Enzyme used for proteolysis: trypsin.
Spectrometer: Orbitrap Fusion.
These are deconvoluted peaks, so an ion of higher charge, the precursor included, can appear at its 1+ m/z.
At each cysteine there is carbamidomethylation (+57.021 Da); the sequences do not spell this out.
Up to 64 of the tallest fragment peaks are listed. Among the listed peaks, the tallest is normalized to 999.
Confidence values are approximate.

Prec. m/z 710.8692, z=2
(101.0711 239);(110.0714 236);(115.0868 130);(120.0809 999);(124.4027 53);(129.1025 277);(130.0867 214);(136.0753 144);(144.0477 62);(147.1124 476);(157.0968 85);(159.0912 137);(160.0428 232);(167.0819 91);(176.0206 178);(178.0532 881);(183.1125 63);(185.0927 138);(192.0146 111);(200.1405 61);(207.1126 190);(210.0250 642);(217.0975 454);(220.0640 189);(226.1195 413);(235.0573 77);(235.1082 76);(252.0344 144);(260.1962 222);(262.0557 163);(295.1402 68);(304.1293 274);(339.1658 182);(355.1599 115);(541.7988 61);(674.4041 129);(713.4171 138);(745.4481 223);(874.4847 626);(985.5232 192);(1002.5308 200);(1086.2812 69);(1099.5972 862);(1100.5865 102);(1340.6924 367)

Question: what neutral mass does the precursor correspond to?
Multiplying (m/z − 1.00728) by 2 gives a neutral mass of 1419.724 Da.

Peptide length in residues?
The peptide has 13 residues.

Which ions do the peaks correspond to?
147.11 y1 +K, 260.20 y2 +L, 674.40 y6, 745.45 y7 +A, 874.48 y8 +E, 1002.53 y9 +Q, 1099.60 y10 +P, 235.11 b2 +FS, 129.10 y1-H2O, 130.09 y1-NH3, 985.52 y9-NH3, 217.10 b2-H2O, 304.13 b3-H2O, 207.11 a2, 157.10 SP-CO internal, 167.08 SP-H2O internal, 185.09 SP internal, 226.12 PQ internal, 355.16 PQE internal, 101.07 imm(Q), 120.08 imm(F)

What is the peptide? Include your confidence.
FSSPQEATAELLK
How sure: high, 99%

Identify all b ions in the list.
b2.

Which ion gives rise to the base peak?
The peak at m/z 120.0809 belongs to imm(F), i.e. the immonium ion of phenylalanine.